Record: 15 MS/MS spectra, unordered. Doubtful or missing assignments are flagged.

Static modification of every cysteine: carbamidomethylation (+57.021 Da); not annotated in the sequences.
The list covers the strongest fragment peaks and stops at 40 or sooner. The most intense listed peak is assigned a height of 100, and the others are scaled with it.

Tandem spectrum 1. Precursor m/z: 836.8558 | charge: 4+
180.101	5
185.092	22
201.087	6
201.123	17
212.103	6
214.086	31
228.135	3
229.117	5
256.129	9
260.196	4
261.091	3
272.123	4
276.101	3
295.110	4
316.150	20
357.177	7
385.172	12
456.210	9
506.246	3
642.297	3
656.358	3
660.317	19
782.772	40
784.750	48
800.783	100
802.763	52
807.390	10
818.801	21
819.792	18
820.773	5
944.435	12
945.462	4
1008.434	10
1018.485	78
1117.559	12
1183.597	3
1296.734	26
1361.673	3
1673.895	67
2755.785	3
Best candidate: [Acetyl]-AAAEAANCIMEVSCGQAESSEKPNAEDM[Oxidation]TSK (confidence 60%); else other (confidence 40%)
Ions assigned: 1008.434: y9+; 185.092: b2+ +[Acetyl]-AA; 256.129: b3+ +A; 385.172: b4+ +E; 456.210: b5+ +A; 944.435: y9-CH4SO+; 228.135: a3+; 357.177: a4+

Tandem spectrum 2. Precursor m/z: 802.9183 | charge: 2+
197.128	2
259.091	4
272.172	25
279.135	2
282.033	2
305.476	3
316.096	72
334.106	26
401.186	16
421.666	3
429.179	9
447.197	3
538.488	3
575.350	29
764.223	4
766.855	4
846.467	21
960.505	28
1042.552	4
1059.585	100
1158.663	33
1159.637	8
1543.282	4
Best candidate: EGM[Oxidation]LVVNGVDLLSSR (confidence 90%)
Ions assigned: 575.350: y5+; 846.467: y8+ +GVD; 960.505: y9+ +N; 1059.585: y10+ +V; 1158.663: y11+ +V; 334.106: b3+ +EGM[Oxidation]; 447.197: b4+ +L; 1042.552: y10-NH3+; 316.096: b3-H2O+; 429.179: b4-H2O+

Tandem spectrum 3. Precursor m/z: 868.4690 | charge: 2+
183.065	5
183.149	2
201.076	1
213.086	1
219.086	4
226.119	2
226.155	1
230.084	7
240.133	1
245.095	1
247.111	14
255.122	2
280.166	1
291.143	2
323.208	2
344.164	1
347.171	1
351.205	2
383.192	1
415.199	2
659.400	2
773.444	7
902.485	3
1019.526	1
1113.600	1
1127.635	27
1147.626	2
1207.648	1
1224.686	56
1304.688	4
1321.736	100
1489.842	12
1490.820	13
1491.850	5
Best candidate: VM[Oxidation]PAPPPKENAWVKR (confidence 99%)
Ions assigned: 659.400: y5+; 773.444: y6+ +N; 902.485: y7+ +E; 1127.635: y9+ +PK; 1224.686: y10+ +P; 1321.736: y11+ +P; 1489.842: y13+ +PA; 247.111: b2+ +VM[Oxidation]; 344.164: b3+ +P; 415.199: b4+ +A; 1207.648: y10-NH3+; 280.166: b3-CH4SO+; 351.205: b4-CH4SO+; 226.155: int PK; 245.095: int M[Oxidation]P; 323.208: int PPK

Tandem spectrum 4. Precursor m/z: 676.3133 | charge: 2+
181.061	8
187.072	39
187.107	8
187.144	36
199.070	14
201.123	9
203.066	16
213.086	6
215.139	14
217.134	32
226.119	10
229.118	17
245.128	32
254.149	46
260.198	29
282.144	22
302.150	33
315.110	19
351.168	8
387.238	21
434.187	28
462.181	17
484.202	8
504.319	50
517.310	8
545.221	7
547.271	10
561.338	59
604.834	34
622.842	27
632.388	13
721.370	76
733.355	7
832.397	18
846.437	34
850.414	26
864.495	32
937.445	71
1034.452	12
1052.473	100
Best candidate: EGIDSECGPFIK (confidence 99%)
Ions assigned: 260.198: y2+ +IK; 504.319: y4+ +PF; 561.338: y5+ +G; 721.370: y6+ +C; 850.414: y7+ +E; 937.445: y8+ +S; 1052.473: y9+ +D; 187.072: b2+ +EG; 832.397: y7-H2O+; 282.144: b3-H2O+; 484.202: b5-H2O+; 201.123: int ID-CO; 203.066: int DS; 217.134: int PF-CO; 229.118: int ID; 245.128: int PF; 302.150: int GPF; 315.110: int CGP; 462.181: int CGPF

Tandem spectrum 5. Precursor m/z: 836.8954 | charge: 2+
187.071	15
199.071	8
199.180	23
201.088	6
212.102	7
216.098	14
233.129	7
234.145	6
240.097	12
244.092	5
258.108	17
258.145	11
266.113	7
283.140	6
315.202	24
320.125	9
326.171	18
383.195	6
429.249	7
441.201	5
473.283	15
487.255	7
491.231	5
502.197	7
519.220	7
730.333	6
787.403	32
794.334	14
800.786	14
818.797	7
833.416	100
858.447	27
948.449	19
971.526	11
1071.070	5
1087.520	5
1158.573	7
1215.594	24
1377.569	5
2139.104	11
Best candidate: EGAAEGPLDPSGYNPAK (confidence 99%)
Ions assigned: 315.202: y3+ +PAK; 429.249: y4+ +N; 833.416: y8+; 948.449: y9+ +D; 1158.573: y11+ +PL; 1215.594: y12+ +G; 187.071: b2+ +EG; 258.108: b3+ +A; 240.097: b3-H2O+; 201.088: int AE; 212.102: int NP; 283.140: int NPA; 326.171: int PLD; 383.195: int GPLD; 519.220: int PSGYN

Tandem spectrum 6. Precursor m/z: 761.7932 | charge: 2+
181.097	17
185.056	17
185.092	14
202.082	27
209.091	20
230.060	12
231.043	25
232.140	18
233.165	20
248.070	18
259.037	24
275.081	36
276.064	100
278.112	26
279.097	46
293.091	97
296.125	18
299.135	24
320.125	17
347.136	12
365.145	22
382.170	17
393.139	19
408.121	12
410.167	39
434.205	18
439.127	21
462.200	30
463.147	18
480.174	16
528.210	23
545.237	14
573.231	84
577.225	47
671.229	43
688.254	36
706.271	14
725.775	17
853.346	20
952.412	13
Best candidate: EPSNYDFVYDCN (confidence 90%)
Ions assigned: 293.091: y2+ +CN; 408.121: y3+ +D; 706.271: b6+; 853.346: b7+ +F; 952.412: b8+ +V; 275.081: y2-H2O+; 276.064: y2-NH3+; 209.091: b2-H2O+; 296.125: b3-H2O+; 410.167: b4-H2O+; 573.231: b5-H2O+; 688.254: b6-H2O+; 185.092: int PS; 202.082: int SN; 279.097: int YD; 299.135: int PSN; 347.136: int SNY-H2O; 365.145: int SNY; 439.127: int YDC; 462.200: int PSNY; 480.174: int SNYD; 577.225: int PSNYD

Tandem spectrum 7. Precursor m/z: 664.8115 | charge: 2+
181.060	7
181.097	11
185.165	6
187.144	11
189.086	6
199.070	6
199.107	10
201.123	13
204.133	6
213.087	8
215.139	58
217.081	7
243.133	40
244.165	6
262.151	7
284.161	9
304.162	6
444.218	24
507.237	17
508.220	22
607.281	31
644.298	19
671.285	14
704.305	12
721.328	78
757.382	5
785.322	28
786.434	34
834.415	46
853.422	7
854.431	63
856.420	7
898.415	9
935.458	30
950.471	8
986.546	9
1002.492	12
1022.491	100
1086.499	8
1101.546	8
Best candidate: LESTLNYGM[Oxidation]ER (confidence 99%)
Ions assigned: 304.162: y2+ +ER; 508.220: y4+ +GM[Oxidation]; 671.285: y5+ +Y; 785.322: y6+ +N; 898.415: y7+ +L; 1086.499: y9+ +ST; 243.133: b2+ +LE; 607.281: y5-CH4SO+; 721.328: y6-CH4SO+; 834.415: y7-CH4SO+; 935.458: y8-CH4SO+; 1022.491: y9-CH4SO+; 215.139: a2+

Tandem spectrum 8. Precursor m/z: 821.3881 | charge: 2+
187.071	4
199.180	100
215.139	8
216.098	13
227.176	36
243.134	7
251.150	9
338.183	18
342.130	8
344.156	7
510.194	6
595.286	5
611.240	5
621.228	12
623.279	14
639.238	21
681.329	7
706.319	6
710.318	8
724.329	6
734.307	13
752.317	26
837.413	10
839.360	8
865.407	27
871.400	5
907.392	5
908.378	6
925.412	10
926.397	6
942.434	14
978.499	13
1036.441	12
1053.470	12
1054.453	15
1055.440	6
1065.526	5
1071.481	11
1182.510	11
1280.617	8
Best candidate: M[Oxidation]TGRDSLSDGRTSSR (confidence 90%)
Ions assigned: 865.407: y8+; 978.499: y9+ +L; 1065.526: y10+ +S; 1036.441: b10+

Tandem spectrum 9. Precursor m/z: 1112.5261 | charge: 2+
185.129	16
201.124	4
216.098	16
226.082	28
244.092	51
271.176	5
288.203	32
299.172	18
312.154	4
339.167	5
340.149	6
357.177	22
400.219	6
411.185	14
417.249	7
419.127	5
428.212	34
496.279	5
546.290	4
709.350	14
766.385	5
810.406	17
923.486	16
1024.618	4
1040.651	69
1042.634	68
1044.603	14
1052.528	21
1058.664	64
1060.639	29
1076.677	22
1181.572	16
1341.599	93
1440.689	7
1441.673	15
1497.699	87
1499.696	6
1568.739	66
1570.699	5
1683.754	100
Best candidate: ALNEIDAGVCEELTYEEIR (confidence 99%)
Ions assigned: 288.203: y2+ +IR; 417.249: y3+ +E; 546.290: y4+ +E; 709.350: y5+ +Y; 810.406: y6+ +T; 923.486: y7+ +L; 1052.528: y8+ +E; 1181.572: y9+ +E; 1341.599: y10+ +C; 1440.689: y11+ +V; 1497.699: y12+ +G; 1568.739: y13+ +A; 1683.754: y14+ +D; 185.129: b2+ +AL; 299.172: b3+ +N; 428.212: b4+ +E; 400.219: y3-NH3+; 411.185: b4-NH3+; 766.385: b8-H2O+; 271.176: a3+; 216.098: int NE-CO; 226.082: int NE-H2O; 244.092: int NE; 339.167: int LNE-H2O; 357.177: int LNE; 419.127: int CEE

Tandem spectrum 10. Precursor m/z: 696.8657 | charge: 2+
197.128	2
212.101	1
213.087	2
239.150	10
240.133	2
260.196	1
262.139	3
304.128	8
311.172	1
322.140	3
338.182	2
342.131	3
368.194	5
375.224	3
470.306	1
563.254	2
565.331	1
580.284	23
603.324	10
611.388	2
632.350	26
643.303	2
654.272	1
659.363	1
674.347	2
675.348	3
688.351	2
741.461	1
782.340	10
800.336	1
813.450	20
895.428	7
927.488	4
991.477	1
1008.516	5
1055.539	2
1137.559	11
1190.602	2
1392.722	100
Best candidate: VRELISDNQYR (confidence 99%)
Ions assigned: 338.182: y2+ +YR; 580.284: y4+ +NQ; 782.340: y6+ +SD; 895.428: y7+ +I; 1008.516: y8+ +L; 1137.559: y9+ +E; 611.388: b5+; 813.450: b7+ +SD; 927.488: b8+ +N; 1055.539: b9+ +Q; 563.254: y4-NH3+; 991.477: y8-NH3+; 239.150: b2-NH3+; 368.194: b3-NH3+; 688.351: prec-NH3++; 1392.722: prec+

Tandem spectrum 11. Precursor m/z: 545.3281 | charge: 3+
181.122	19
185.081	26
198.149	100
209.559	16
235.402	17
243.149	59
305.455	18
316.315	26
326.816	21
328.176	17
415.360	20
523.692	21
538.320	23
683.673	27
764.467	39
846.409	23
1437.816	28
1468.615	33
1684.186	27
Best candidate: SLQRSAKVVYILEK (confidence 60%); else other (confidence 40%)
Ions assigned: 764.467: y6+; 243.149: b4++

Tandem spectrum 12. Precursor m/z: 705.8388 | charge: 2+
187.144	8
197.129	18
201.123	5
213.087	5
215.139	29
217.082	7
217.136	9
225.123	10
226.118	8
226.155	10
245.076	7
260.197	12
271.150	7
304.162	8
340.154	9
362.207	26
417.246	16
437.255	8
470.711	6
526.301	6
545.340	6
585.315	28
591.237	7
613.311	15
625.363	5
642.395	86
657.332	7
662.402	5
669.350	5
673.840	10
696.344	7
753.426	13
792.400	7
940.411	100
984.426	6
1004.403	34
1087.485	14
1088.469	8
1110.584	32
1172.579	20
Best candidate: NRENVM[Oxidation]EDFLK (confidence 90%)
Ions assigned: 260.197: y2+ +LK; 271.150: b2+ +NR; 613.311: b5+ +ENV; 1004.403: b8+ +M[Oxidation]ED; 696.344: b6-CH4SO+; 940.411: b8-CH4SO+; 1087.485: b9-CH4SO+; 673.840: prec-CH4SO++

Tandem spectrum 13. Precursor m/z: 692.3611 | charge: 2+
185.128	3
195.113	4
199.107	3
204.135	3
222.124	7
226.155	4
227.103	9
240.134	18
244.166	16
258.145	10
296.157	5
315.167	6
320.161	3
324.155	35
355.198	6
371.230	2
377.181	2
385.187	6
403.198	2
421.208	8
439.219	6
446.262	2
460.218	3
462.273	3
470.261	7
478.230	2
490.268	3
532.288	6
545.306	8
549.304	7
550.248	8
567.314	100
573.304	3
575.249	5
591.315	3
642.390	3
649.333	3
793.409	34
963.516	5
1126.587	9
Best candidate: EKYGIPEPPEPK (confidence 99%)
Ions assigned: 244.166: y2+ +PK; 470.261: y4+ +PE; 567.314: y5+ +P; 793.409: y7+ +PE; 963.516: y9+ +GI; 1126.587: y10+ +Y; 258.145: b2+ +EK; 421.208: b3+ +Y; 478.230: b4+ +G; 591.315: b5+ +I; 226.155: y2-H2O+; 355.198: y3-H2O+; 549.304: y5-H2O+; 240.134: b2-H2O+; 403.198: b3-H2O+; 460.218: b4-H2O+; 573.304: b5-H2O+; 195.113: int PP; 199.107: int PE-CO; 227.103: int PE; 324.155: int PEP; 462.273: int KYGI; 550.248: int PEPPE

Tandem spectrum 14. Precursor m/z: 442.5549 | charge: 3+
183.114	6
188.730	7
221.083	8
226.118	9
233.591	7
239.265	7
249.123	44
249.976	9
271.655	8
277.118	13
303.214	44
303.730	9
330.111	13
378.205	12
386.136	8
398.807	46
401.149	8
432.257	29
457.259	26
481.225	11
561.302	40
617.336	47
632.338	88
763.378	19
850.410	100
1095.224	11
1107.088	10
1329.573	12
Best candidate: AKFESMAEEKR (confidence 99%)
Ions assigned: 303.214: y2+ +KR; 432.257: y3+ +E; 561.302: y4+ +E; 632.338: y5+ +A; 763.378: y6+ +M; 850.410: y7+ +S; 481.225: y8-H2O++; 183.114: b2-NH3+; 249.123: int FE-CO; 277.118: int FE

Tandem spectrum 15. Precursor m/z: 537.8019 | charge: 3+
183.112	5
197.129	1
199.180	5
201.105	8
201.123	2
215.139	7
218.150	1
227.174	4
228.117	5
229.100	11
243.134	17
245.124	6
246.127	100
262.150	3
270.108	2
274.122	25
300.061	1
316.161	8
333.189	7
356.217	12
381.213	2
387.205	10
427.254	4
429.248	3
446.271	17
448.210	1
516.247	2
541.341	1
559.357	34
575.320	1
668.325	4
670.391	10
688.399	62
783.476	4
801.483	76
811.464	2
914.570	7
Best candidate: unidentified

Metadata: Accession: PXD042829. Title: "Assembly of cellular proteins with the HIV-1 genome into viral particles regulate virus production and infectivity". The sample comes from Homo sapiens. Protease used: trypsin. Mass spectrometer used: Q Exactive. Peaks come from MaxQuant's processed lists, in which most multiply charged fragments are given as 1+.